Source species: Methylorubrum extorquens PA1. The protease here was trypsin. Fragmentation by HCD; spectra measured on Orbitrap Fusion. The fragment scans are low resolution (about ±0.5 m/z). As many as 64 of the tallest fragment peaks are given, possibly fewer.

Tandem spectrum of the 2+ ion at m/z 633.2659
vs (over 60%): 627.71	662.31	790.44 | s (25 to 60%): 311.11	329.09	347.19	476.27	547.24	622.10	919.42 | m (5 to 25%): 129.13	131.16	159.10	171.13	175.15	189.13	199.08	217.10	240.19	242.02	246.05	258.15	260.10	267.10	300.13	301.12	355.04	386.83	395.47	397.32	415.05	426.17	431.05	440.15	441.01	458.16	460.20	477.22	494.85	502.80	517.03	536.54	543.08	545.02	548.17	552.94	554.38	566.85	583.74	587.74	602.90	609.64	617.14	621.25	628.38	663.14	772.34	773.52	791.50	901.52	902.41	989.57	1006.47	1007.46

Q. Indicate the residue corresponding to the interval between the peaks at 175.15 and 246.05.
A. Difference 70.90, in line with alanine (A) (residue mass 71.04).

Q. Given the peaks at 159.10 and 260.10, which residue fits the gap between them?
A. Measured gap 101.00 versus residue mass 101.05: a match to threonine (T).

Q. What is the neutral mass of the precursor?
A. The neutral mass is 1264.517 Da, from (m/z − 1.00728) × 2.

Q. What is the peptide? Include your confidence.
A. [+43.0058]-DTSEQDAETAR [90%]

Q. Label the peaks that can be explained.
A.
mz,ion
131.16,a1
159.10,b1
175.15,y1
242.02,b2-H2O
246.05,y2
260.10,b2
329.09,b3-H2O
347.19,y3 or b3
458.16,b4-H2O
460.20,y8^2
476.27,y4
477.22,y4 isotope
547.24,y5
548.17,y5 isotope
554.38,y10^2
662.31,y6
663.14,y6 isotope
772.34,b7-H2O or y7-H2O
790.44,y7
791.50,y7 isotope
901.52,y8-H2O
902.41,y8-NH3 or b8-NH3
919.42,y8
989.57,y9-NH3
1006.47,y9
1007.46,y9 isotope

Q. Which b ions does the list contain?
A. b1 and b2.

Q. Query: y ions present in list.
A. y1, y2, y4, y5, y6, y7, y8, y9 and y10.

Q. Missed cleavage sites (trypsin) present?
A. No site was missed.

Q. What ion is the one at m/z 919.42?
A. m/z 919.42 is labelled y8, which refers to the last 8 residues (EQDAETAR), charge 1+.